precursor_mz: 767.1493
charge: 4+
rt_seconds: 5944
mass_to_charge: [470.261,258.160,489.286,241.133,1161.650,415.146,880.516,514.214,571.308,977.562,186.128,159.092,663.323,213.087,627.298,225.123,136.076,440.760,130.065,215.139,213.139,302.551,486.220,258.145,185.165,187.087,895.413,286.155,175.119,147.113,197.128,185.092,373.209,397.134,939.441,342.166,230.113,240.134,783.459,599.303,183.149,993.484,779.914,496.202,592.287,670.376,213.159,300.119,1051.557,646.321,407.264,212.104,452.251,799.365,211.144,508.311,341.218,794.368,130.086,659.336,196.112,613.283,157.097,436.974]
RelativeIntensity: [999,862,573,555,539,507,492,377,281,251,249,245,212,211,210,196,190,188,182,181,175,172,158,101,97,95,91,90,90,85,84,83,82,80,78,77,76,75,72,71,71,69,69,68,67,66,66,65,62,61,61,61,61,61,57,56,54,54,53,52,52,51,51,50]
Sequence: WVPDSDVITQTLEEKYPSPPLVTPPEK (prob. 0.90)
Modified residues: none | Chemical formula: C141H217N31O45 | Error: +1.2 ppm | Share of listed intensity explained: 70% | Backbone bonds with an ion: 11 of 26 | Organism: Cajanus cajan | Observed mass: 3064.568 Da | Stretches of unproven order: W1-V2, P3-V7, I8-Y16, P17-S18, P25-E26
Ion assignments:
130.086: y1-NH3
136.076: immonium Y
147.113: y1
157.097: int(PS-CO)
159.092: immonium W
183.149: int(PL-CO)
185.092: int(PS)
185.165: int(VI-CO)
197.128: int(VP)
211.144: int(PL)
212.104: int(TQ-H2O)
213.087: int(PD)
213.159: int(VI)
215.139: int(IT)
230.113: int(TQ)
258.145: y2-H2O
258.160: a2
286.155: b2
300.119: int(PDS)
373.209: y3
407.264: int(PPLV)
415.146: int(PDSD)
440.760: y8++
452.251: y4-H2O
470.261: y4
489.286: y9++
508.311: int(PPLVT)
514.214: int(PDSDV)
571.308: y5
627.298: int(PDSDVI)
670.376: y6
783.459: y7
799.365: b7
880.516: y8
977.562: y9
1161.650: y11

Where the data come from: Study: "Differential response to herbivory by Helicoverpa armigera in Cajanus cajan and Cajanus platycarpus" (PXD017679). organism=Cajanus cajan. Experimental condition: material: leaf. Enzyme: trypsin. Mass spectrometer: Q Exactive HF.